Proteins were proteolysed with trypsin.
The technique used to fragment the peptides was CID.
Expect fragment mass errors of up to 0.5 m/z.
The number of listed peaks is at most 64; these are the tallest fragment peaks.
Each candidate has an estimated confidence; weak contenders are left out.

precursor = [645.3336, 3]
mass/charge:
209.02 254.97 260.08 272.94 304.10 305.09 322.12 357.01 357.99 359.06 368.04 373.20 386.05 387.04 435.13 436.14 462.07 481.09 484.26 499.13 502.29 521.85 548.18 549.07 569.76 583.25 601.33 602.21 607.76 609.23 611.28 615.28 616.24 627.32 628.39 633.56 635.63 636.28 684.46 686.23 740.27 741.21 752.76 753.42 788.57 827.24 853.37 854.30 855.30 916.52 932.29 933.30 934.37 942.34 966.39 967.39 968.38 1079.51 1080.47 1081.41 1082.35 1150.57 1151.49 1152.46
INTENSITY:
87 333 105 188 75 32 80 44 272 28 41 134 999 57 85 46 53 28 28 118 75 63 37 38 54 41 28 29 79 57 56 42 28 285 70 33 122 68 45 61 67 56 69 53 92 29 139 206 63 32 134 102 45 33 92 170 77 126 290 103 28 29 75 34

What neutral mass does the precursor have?
1932.979 Da, from (m/z − 1.00728) × 3.

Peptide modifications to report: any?
No.

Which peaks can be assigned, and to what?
{"y6": 615.28, "y12": 1151.49, "y14++": 684.46, "y16++": 788.57, "y17++": 854.30, "y5-NH3": 499.13, "b9 or y10": 967.39, "y12 isotope": 1152.46}

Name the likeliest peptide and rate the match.
INMAHLCIAGSHAVNGVAR [very strong, 99%]

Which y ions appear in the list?
y6, y12, y14, y16 and y17.

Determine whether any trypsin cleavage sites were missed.
No site was missed.

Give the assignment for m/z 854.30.
The signal at m/z 854.30 corresponds to y17++, namely the last 17 residues (MAHLCIAGSHAVNGVAR), charge 2+.